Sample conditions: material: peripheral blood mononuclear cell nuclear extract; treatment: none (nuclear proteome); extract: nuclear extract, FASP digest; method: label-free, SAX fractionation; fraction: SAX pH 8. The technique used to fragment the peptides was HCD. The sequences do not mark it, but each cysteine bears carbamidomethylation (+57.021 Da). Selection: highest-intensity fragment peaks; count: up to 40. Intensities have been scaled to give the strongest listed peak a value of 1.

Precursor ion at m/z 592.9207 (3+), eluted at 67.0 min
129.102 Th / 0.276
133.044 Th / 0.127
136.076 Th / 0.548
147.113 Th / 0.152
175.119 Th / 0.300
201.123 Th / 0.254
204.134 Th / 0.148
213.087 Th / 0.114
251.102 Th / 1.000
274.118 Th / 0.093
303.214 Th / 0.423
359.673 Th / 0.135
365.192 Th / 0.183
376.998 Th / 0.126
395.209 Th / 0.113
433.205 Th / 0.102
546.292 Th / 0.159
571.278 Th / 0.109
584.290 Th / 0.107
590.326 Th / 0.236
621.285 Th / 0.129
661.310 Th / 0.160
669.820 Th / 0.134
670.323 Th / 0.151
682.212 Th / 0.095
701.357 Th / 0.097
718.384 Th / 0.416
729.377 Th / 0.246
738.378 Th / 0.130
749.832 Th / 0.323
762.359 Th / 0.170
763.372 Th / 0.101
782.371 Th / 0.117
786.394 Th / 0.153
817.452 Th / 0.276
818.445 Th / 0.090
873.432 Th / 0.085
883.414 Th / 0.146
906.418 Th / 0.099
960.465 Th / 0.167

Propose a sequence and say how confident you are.
DYCEDNYVQATDKR
Certainty: high, 99%

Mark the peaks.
{"133.044": "immonium C(cam)", "136.076": "immonium Y", "175.119": "y1", "251.102": "a2", "303.214": "y2", "590.326": "y5", "661.310": "y11-NH3²⁺", "669.820": "y11²⁺", "670.323": "y11²⁺ M+1", "701.357": "y6-NH3", "718.384": "y6", "749.832": "y12²⁺", "817.452": "y7"}

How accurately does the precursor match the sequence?
Expected m/z 592.9213; deviation -1.0 ppm.